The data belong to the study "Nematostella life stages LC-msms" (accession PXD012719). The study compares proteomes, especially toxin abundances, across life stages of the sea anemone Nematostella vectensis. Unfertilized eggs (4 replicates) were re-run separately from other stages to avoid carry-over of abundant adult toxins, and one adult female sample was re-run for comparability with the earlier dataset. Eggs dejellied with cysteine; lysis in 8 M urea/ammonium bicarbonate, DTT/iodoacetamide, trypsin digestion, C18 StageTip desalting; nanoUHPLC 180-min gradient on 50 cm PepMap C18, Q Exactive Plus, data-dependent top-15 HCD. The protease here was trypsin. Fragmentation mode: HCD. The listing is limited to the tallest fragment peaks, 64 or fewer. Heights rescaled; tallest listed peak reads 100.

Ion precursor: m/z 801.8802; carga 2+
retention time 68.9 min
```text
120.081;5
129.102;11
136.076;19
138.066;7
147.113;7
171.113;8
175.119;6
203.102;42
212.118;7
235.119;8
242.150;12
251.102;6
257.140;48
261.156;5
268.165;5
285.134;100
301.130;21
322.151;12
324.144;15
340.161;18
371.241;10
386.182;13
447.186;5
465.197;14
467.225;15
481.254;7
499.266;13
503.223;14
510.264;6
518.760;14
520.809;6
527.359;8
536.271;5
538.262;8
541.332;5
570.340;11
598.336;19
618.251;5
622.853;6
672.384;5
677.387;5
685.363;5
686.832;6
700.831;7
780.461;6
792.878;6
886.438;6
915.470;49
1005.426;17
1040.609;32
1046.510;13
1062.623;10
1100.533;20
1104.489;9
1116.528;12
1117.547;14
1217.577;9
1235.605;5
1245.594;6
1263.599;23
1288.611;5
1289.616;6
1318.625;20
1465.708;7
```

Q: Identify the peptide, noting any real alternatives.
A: {"HFTLVSSNVDYHPS": "99%"}

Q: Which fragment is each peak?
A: 120.081 -> immonium F; 136.076 -> immonium Y; 203.102 -> y2; 235.119 -> HP internal; 257.140 -> a2; 285.134 -> b2; 301.130 -> YH internal; 322.151 -> y3-H2O; 340.161 -> y3; 386.182 -> b3; 481.254 -> b4-H2O; 499.266 -> b4; 503.223 -> y4; 570.340 -> a5; 598.336 -> b5; 618.251 -> y5; 685.363 -> b6; 700.831 -> b12 2+; 792.878 -> precursor-H2O 2+; 886.438 -> b8; 1005.426 -> y9; 1100.533 -> b10; 1104.489 -> y10; 1217.577 -> y11; 1235.605 -> a11; 1245.594 -> b11-H2O; 1263.599 -> b11; 1318.625 -> y12

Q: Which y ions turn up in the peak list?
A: y2, y3, y4, y5, y9, y10, y11 and y12.

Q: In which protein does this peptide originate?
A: Bactericidal permeability-increasing protein (NEMVEDRAFT_v1g170435, A7SGM5), residues 466 to 479.

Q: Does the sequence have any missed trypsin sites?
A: No.

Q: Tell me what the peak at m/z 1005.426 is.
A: Ion y9 is the peak at m/z 1005.426: the last 9 residues (SSNVDYHPS), charge 1+.